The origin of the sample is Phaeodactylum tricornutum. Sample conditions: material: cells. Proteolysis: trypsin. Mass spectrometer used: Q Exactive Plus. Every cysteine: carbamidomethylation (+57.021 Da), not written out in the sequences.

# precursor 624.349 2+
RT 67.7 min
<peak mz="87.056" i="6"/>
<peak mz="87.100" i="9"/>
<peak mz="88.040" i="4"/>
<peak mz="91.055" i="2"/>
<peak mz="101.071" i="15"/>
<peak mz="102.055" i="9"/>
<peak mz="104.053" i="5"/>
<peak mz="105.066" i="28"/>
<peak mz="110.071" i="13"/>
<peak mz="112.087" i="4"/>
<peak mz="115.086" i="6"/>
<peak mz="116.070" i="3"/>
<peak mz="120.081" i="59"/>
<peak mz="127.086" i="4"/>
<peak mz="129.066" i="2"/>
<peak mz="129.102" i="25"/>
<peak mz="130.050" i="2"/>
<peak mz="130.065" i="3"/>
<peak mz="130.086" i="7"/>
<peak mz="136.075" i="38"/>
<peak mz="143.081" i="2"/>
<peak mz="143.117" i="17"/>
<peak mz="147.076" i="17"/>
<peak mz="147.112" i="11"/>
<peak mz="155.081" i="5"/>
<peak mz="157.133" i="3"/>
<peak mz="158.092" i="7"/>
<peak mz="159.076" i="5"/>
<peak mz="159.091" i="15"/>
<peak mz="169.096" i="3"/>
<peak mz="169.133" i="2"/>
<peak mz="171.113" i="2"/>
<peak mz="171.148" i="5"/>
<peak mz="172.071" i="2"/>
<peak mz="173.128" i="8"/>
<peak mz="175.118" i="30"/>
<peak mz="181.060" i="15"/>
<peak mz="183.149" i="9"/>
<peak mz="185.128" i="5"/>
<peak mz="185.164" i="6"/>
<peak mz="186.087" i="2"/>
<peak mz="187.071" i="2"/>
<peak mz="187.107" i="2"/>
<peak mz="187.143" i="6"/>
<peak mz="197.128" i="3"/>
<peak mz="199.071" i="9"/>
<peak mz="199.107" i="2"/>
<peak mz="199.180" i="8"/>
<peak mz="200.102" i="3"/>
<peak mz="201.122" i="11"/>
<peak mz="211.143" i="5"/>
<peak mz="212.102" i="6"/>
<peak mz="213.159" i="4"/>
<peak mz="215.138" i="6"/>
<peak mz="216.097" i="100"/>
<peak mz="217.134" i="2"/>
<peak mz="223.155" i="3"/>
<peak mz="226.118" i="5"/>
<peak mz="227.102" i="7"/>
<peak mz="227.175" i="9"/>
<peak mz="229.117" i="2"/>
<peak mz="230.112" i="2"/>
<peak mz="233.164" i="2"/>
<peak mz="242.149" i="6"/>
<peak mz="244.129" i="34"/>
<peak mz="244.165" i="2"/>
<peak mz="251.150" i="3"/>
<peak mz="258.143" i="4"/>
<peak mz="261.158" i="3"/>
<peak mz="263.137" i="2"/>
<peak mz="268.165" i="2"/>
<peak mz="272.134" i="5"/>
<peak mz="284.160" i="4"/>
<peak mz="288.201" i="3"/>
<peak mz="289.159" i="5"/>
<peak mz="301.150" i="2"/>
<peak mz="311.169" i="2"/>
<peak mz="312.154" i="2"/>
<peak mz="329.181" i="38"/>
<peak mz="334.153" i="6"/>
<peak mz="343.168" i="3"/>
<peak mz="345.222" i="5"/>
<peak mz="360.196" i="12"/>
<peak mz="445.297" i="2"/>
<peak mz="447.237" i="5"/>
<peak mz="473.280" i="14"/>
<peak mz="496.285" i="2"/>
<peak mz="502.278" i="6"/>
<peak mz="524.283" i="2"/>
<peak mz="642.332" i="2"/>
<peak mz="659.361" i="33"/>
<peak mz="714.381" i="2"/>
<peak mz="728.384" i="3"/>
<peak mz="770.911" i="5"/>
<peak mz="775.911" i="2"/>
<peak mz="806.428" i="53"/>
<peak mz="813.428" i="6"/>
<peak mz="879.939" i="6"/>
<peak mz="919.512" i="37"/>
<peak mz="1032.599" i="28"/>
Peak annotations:
mz,ion
175.118,y1 +R
289.159,y2 +N
360.196,y3 +A
473.280,y4 +I
659.361,y5 +W
806.428,y6 +F
919.512,y7 +L
1032.599,y8 +L
216.097,b2 +SQ
329.181,b3 +L
158.092,y1-NH3
272.134,y2-NH3
343.168,y3-NH3
642.332,y5-NH3
199.071,b2-NH3
311.169,b3-H2O
312.154,b3-NH3
157.133,IA-CO internal
185.128,IA internal
186.087,AN internal
199.180,LL-CO internal
227.175,LL internal
233.164,LF-CO internal
242.149,QL internal
261.158,LF internal
334.153,FW internal
447.237,LFW internal
87.056,imm(N)
101.071,imm(Q)
112.087,imm(R-NH3)
120.081,imm(F)
159.091,imm(W)
Rank 1: SQLLFWIANR
Estimated confidence: 99%
Modifications: none
Formula: C59H90N16O14
Intensity explained: 55%
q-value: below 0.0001
Protein match: glucan endo-1,3-beta-D-glucosidase (PHATRDRAFT_46976, B7G207)
Protein positions: 847-856
Protein's organism: Phaeodactylum tricornutum
Neutral mass: 1246.683 Da
Stretches of unproven order: S1-Q2